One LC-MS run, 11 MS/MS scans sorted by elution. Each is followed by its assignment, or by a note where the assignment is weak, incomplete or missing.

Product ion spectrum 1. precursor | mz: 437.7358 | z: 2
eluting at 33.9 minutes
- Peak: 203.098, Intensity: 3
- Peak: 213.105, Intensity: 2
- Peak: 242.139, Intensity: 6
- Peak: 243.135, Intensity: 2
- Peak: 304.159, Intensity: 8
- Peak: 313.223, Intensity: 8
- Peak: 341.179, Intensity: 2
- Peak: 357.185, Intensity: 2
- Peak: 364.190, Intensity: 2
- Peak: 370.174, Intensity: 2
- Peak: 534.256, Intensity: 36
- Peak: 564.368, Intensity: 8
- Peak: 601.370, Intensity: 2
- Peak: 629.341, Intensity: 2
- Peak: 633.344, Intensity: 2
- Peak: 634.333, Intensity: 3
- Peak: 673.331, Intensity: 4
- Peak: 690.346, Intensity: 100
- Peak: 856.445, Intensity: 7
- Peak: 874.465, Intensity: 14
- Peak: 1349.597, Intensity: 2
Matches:
1. ALGVTEER (confidence 0.45)
2. none of these (confidence 0.55)
Identified fragments: y2 at 304.159; y4 at 534.256; y6 at 690.346; precursor at 874.465

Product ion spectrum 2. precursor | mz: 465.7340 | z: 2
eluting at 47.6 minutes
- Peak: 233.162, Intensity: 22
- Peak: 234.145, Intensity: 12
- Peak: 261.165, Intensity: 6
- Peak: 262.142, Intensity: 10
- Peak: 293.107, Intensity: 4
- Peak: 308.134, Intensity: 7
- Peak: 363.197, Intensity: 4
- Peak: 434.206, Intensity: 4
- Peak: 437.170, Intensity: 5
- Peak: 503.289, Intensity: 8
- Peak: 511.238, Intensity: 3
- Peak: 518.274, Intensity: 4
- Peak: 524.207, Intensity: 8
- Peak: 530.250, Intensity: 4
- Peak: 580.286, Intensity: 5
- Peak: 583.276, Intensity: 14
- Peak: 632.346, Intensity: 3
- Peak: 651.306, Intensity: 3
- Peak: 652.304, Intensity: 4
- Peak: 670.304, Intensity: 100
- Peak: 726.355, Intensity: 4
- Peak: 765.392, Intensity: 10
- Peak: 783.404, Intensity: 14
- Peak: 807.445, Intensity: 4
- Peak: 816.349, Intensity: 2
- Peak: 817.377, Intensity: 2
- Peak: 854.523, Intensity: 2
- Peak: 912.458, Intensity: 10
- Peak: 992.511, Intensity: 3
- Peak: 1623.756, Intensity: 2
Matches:
1. FLSGYESK (confidence 0.50)
2. none of these (confidence 0.50)
Identified fragments: a2 at 233.162; y2 at 234.145; b2 at 261.165; int(SGYE) at 437.170; y5 at 583.276; y6-H2O at 652.304; y6 at 670.304; y7-H2O at 765.392

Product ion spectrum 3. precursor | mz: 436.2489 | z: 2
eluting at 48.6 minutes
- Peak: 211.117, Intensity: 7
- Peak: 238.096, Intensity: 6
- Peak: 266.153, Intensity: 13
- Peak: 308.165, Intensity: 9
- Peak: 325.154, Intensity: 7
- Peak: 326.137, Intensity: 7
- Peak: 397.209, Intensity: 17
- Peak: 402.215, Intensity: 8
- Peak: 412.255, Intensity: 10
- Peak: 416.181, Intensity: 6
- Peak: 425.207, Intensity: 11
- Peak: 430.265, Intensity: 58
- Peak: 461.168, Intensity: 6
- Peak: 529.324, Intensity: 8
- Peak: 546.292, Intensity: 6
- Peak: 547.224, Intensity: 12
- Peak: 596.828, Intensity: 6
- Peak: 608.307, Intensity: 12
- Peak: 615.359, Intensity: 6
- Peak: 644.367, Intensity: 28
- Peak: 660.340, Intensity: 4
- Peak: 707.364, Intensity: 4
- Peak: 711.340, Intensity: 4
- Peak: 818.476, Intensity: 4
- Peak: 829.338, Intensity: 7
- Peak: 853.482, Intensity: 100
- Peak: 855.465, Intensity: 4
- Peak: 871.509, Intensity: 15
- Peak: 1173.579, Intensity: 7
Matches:
1. QVDVPSVK (confidence 0.90)
Modified residues: none
Molecular formula: C38H66N10O13
Theoretical neutral mass: 870.4811 Da
Order not shown by the fragments: Q1-V2, P5-K8
Identified fragments: b3-H2O at 325.154; b3-NH3 at 326.137; y4-H2O at 412.255; b4-NH3 at 425.207; y4 at 430.265; y5 at 529.324; b6-H2O at 608.307; y6 at 644.367; b7-H2O at 707.364

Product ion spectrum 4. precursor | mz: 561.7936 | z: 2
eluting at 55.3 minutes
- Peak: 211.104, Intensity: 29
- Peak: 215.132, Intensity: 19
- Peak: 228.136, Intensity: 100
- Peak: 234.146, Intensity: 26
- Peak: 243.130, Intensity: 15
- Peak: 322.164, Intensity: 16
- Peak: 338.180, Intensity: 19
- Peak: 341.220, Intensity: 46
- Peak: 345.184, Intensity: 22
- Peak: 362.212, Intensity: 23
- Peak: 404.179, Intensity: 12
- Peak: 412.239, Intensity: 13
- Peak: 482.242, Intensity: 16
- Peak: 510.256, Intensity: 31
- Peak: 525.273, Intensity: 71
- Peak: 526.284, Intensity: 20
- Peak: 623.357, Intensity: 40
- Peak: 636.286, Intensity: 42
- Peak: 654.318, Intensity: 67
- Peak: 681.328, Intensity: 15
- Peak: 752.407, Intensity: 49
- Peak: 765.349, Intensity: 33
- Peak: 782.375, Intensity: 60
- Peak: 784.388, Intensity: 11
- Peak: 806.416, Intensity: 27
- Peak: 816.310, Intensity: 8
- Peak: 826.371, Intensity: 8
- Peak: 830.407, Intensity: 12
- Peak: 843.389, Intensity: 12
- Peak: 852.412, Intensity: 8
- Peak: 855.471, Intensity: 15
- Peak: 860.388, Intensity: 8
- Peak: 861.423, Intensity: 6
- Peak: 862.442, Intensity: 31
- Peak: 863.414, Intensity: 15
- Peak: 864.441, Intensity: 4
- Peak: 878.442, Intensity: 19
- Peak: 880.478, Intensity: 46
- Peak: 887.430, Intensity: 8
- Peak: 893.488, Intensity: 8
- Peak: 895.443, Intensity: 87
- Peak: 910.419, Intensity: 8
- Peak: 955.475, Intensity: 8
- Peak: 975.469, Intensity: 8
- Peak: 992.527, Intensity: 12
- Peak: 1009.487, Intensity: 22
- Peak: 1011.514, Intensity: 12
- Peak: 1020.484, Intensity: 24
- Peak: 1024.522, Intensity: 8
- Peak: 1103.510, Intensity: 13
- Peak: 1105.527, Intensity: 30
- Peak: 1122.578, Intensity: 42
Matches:
1. NLLQC(cam)RYR (confidence 0.55)
2. LEQEIATYR (confidence 0.15)
3. none of these (confidence 0.30)
More than one peptide fits the precursor and some of the fragments.
Identified fragments under the best match: b2-NH3 at 211.104; b2 at 228.136; y2 at 338.180; b3 at 341.220; y4 at 654.318; y5-NH3 at 765.349; y5 at 782.375; y6-NH3 at 878.442

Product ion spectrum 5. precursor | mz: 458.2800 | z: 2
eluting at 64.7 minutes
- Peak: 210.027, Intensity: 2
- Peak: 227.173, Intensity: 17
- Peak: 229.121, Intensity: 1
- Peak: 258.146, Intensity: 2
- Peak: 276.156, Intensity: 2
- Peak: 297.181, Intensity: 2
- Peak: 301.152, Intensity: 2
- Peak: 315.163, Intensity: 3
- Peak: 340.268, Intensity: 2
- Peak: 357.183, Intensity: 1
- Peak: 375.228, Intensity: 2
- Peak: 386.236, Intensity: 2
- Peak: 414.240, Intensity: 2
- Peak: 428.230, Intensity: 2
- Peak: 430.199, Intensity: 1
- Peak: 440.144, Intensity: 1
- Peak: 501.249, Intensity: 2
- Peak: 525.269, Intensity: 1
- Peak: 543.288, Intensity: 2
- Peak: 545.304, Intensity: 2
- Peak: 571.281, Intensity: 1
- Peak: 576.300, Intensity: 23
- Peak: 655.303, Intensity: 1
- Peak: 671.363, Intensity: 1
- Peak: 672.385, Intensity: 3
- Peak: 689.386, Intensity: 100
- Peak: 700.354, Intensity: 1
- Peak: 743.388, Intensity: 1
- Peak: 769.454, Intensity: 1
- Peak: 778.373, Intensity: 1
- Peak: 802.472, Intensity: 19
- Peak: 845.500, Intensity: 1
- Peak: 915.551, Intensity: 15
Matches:
1. LLLSNVEK (confidence 0.95)
Modified residues: none
Molecular formula: C41H74N10O13
Theoretical neutral mass: 914.5437 Da
Order not shown by the fragments: S4-N5
Identified fragments: b2 at 227.173; int(VE) at 229.121; y2-H2O at 258.146; y2 at 276.156; int(SNV) at 301.152; y3 at 375.228; int(LSNV) at 414.240; int(SNVE) at 430.199; y5 at 576.300; y6 at 689.386; b7 at 769.454; y7 at 802.472; precursor at 915.551

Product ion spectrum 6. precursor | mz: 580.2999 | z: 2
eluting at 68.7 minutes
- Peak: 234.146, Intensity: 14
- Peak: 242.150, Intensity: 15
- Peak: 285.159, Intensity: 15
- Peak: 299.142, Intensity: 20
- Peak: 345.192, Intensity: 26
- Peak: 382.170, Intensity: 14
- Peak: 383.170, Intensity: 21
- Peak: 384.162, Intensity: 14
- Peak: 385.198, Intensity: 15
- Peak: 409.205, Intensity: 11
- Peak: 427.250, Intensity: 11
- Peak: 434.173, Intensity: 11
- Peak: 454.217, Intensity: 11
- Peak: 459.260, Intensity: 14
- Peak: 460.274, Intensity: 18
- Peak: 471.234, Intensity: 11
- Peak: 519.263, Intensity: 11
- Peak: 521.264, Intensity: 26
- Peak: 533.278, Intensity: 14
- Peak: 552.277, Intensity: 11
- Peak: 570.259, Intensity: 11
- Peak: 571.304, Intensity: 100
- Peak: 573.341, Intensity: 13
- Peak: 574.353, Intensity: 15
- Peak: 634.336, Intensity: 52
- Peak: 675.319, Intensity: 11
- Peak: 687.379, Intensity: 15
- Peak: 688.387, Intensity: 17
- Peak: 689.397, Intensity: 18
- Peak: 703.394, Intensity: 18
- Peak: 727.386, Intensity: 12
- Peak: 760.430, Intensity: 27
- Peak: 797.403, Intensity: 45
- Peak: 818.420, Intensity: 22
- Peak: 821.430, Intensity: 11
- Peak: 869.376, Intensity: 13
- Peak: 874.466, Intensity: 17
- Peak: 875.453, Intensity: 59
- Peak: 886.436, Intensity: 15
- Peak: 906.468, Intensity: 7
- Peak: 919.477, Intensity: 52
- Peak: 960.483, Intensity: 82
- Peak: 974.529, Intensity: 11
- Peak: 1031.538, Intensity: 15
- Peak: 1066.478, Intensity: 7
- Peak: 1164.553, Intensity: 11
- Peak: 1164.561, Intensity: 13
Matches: none found

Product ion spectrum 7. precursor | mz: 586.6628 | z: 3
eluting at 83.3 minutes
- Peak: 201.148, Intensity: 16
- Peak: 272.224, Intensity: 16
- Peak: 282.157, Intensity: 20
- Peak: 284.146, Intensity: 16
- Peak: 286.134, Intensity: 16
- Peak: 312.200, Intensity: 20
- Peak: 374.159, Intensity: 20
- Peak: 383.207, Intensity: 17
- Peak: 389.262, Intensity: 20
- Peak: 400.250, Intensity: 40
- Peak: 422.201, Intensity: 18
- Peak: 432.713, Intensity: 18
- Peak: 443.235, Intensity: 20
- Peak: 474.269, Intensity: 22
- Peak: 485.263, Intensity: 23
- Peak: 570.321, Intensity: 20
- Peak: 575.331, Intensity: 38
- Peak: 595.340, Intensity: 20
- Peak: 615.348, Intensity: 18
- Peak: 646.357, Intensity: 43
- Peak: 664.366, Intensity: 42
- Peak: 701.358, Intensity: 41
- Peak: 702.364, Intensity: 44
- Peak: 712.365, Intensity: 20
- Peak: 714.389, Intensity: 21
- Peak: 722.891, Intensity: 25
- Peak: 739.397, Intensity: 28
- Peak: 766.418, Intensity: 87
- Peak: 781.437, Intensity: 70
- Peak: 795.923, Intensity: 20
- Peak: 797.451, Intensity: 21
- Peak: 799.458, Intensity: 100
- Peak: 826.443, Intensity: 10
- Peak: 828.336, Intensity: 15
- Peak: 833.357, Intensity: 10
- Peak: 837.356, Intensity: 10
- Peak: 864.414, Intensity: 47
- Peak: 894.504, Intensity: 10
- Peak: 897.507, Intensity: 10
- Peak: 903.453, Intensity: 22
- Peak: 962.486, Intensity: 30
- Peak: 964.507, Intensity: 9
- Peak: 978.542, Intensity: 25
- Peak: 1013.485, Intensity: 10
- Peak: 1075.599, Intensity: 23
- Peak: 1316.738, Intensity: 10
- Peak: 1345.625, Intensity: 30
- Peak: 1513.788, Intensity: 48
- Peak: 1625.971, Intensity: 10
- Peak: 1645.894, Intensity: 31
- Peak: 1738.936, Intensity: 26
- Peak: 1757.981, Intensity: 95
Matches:
1. LLSQGLAIYPSPENKK (confidence 0.80)
2. none of these (confidence 0.20)
Identified fragments: b6-NH3 at 595.340; y5 at 615.348; y6 at 702.364; y13-NH3^2 at 714.389; y13^2 at 722.891; y14^2 at 766.418; b15-H2O^2 at 797.451; y8 at 962.486; y9 at 1075.599; y12 at 1316.738; y14-H2O at 1513.788; precursor at 1757.981

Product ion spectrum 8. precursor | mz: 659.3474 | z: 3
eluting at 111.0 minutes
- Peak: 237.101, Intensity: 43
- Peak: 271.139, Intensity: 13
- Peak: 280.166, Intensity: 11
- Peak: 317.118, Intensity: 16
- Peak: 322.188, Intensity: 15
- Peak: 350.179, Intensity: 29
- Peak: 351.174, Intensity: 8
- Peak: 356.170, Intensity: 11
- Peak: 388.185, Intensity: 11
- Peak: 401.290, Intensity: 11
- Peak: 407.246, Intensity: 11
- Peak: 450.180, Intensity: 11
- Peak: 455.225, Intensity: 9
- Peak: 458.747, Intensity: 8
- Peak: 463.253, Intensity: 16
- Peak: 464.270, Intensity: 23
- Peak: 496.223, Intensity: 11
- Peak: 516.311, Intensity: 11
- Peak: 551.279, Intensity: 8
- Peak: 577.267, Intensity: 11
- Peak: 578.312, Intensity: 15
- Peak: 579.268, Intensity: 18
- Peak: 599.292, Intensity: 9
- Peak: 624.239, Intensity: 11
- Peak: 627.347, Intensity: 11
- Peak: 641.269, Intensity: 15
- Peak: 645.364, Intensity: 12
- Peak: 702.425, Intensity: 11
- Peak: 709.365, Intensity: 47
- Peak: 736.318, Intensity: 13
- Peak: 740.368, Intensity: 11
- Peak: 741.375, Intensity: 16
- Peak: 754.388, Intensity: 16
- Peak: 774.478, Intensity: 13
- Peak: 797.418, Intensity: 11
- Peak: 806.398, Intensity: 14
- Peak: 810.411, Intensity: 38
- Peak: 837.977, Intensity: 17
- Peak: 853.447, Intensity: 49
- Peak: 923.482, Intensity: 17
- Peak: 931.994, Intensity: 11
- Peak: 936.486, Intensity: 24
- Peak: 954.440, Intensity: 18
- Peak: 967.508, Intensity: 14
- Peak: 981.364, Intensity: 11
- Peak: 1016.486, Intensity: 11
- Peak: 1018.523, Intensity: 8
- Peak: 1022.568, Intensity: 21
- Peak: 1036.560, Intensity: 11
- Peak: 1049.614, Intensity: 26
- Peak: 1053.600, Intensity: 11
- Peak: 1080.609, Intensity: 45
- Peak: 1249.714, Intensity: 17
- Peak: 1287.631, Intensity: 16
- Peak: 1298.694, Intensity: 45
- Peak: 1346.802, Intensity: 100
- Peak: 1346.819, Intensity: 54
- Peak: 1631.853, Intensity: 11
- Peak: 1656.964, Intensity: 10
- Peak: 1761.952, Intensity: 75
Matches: no confident match

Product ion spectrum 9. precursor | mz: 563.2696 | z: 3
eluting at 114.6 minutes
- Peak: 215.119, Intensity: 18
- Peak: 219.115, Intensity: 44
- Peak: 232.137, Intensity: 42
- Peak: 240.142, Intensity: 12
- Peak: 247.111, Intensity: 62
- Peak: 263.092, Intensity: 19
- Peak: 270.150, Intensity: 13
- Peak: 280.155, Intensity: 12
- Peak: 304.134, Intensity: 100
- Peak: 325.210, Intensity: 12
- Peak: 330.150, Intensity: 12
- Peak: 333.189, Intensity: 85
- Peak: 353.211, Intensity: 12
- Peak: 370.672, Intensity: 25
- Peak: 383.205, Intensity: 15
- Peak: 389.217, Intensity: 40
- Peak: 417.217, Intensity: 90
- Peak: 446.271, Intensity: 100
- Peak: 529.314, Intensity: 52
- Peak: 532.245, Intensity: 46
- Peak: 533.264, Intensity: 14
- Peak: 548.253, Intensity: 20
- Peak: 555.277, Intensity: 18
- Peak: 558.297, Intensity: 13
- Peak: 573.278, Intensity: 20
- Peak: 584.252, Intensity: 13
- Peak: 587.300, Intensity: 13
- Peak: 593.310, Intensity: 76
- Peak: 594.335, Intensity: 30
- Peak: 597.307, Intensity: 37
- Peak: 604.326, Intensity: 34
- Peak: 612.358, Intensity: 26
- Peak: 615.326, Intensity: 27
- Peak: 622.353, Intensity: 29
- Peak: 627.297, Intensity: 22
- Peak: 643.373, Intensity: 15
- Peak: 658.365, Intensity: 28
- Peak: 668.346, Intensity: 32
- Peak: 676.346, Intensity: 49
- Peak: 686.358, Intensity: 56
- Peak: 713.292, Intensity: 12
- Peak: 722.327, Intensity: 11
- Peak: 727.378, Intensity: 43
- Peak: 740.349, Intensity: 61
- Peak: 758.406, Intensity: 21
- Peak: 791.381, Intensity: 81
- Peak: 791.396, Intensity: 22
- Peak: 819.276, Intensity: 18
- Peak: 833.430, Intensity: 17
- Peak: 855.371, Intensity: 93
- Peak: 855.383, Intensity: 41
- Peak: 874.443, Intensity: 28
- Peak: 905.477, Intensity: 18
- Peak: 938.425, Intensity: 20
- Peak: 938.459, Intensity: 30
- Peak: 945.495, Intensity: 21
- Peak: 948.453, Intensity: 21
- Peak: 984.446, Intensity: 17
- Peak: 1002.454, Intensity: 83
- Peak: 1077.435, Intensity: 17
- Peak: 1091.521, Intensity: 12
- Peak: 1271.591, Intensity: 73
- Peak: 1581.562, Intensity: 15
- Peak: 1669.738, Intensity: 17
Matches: no reliable match

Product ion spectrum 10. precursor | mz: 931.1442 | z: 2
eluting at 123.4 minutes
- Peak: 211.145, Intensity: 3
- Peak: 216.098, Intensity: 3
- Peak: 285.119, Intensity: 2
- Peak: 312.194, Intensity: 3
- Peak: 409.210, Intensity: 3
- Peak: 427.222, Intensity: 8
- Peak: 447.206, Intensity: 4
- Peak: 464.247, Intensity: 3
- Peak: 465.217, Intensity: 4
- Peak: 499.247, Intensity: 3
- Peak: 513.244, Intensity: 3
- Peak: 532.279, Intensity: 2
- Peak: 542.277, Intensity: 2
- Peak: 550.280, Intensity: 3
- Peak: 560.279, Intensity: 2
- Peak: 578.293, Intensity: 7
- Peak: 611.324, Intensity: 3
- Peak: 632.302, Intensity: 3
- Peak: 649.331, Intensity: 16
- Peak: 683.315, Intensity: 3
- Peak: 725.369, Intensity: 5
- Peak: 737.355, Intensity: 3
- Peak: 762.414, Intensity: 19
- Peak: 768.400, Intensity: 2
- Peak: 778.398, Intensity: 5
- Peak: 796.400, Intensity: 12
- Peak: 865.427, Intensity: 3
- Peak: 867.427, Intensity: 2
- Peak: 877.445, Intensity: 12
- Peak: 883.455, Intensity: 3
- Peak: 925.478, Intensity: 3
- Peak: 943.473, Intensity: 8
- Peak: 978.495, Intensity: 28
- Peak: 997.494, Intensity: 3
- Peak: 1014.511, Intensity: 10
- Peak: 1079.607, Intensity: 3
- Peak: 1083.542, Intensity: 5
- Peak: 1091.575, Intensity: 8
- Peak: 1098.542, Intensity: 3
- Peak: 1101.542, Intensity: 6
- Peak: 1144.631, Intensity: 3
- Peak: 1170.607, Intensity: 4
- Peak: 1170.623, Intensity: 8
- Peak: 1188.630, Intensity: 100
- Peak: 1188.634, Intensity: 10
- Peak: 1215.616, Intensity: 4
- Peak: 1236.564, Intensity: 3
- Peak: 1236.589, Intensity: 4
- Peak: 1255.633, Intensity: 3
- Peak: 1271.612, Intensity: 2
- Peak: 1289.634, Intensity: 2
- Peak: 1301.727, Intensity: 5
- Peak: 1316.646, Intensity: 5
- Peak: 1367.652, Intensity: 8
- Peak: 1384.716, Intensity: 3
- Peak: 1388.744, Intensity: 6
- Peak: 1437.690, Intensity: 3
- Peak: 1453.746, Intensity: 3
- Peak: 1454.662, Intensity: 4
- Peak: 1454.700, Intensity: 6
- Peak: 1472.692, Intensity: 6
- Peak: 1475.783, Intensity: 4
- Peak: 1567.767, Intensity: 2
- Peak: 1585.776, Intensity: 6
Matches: no peptide assigned
A peptide near this m/z would explain some peaks: FAPEHTIFASNTSSLPITDIANSTTR (3+, m/z 931.14): y4 at 464.247; y5 at 578.293; y6 at 649.331; b6 at 683.315; y7 at 762.414; b7 at 796.400; b8 at 943.473; b9 at 1014.511; y10 at 1091.575; b10 at 1101.542; y11 at 1188.630; y13 at 1388.744

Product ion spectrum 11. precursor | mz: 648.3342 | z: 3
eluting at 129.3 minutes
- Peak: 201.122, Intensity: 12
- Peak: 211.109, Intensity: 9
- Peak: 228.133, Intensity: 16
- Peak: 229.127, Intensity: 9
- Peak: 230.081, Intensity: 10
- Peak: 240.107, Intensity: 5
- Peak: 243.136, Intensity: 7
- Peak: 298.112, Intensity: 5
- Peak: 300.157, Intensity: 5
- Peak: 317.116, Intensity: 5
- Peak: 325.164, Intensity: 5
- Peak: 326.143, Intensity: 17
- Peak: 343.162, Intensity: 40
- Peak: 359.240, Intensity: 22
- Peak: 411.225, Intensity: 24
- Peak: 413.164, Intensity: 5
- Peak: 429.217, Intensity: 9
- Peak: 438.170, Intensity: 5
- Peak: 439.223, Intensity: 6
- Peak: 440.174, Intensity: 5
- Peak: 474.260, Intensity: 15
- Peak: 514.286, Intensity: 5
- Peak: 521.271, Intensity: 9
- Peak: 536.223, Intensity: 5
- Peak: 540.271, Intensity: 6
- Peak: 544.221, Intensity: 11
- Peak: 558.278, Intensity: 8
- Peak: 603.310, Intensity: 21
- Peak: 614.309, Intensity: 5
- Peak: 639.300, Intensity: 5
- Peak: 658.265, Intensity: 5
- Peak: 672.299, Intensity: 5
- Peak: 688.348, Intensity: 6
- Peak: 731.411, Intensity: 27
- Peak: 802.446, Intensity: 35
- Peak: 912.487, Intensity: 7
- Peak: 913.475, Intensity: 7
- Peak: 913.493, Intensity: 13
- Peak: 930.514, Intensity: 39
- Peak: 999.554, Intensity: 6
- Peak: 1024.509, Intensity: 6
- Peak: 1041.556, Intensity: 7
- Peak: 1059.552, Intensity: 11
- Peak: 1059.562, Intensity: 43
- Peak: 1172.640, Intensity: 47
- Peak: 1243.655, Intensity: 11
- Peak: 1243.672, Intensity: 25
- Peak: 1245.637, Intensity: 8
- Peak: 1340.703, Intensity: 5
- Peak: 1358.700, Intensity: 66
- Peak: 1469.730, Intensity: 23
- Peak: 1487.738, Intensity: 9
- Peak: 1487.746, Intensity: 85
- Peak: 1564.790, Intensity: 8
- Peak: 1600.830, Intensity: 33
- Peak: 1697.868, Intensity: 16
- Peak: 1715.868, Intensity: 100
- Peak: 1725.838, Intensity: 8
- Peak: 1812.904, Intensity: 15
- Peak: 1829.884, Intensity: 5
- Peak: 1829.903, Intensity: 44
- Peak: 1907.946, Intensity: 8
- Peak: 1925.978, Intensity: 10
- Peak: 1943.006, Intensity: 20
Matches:
1. LNDLEDALQQAKEDLAR as its M+1 isotope (confidence 0.90)
Modified residues: none
Molecular formula: C81H136N24O31
Theoretical neutral mass: 1940.9803 Da
Order not shown by the fragments: L1-N2, L4-Q9, L15-R17
Identified fragments: b2-NH3 at 211.109; b2 at 228.133; y2-NH3 at 229.127; int(DAL) at 300.157; b3 at 343.162; y3 at 359.240; b4-NH3 at 439.223; y4 at 474.260; y9-NH3^2 at 521.271; y5 at 603.310; y6 at 731.411; y7 at 802.446; y8-H2O at 912.487; y8-NH3 at 913.475; y8-H2O+i at 913.493; y8 at 930.514; y12-NH3 at 1340.703; y13-NH3 at 1469.730; y15-NH3 at 1697.868

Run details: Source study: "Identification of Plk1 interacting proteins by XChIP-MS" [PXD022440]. The sample material stems from Xenopus laevis. The study asks which chromatin-bound and nuclear proteins interact with Polo-like kinase 1 during unperturbed DNA replication in Xenopus egg extracts. Sperm nuclei replicated in extract for 15 or 60 minutes were cross-linked, their chromatin was sheared, and it was immunoprecipitated with anti-Plk1 or pre-immune control serum before shotgun proteomics. Formaldehyde cross-linked nuclei, sonication, immunoprecipitation with anti-Plk1 or pre-immune serum on protein A Sepharose, short SDS-PAGE, in-gel trypsin digestion; nanoRSLC C18 75 cm, 180 min gradient, TripleTOF 4600, DDA top 20 CID. The sample: material: chromatin immunoprecipitate from sperm nuclei replicated in egg extract; extract: formaldehyde cross-linked chromatin immunoprecipitation, in-gel tryptic digest. The proteins had been digested by trypsin. The peptides were measured on TripleTOF 4600.